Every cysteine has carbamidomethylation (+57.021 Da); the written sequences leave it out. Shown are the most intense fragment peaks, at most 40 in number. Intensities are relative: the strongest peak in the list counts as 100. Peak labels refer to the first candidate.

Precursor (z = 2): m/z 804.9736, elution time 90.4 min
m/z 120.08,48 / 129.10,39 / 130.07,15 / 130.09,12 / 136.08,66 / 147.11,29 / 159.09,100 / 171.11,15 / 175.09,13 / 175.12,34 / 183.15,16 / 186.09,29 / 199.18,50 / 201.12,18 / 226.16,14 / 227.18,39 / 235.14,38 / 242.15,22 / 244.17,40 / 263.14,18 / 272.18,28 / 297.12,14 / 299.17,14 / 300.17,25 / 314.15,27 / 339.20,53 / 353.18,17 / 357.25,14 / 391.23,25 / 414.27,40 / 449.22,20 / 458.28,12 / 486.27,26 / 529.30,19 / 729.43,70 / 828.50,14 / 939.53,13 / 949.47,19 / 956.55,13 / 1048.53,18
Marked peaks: imm F = 120.08 | y1-H2O = 129.10 | y1-NH3 = 130.09 | y1 = 147.11 | a2 = 199.18 | y2-H2O = 226.16 | b2 = 227.18 | y2 = 244.17 | int. LGQ = 299.17 | int. GQQ = 314.15 | int. PIQ = 339.20 | y3 = 391.23 | int. PIQF = 486.27 | y6 = 729.43 | y7 = 828.50 | y8-NH3 = 939.53 | y8 = 956.55
Match: LLGQQIQVPIQFPK (confident, 99%)
Modified residues: none; Elemental formula: C76H125N19O19; Bonds covered: 7 of 13; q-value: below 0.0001; Species: Felis catus; Neutral mass: 1607.933 Da; Residues whose order the peaks leave open: G3-I6, P9-Q11

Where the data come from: Sample: Felis catus. Sample conditions: material: brain tissue; health: healthy. Proteins were subjected to digestion with trypsin. Fragmentation was carried out by HCD, with Q Exactive HF as the instrument.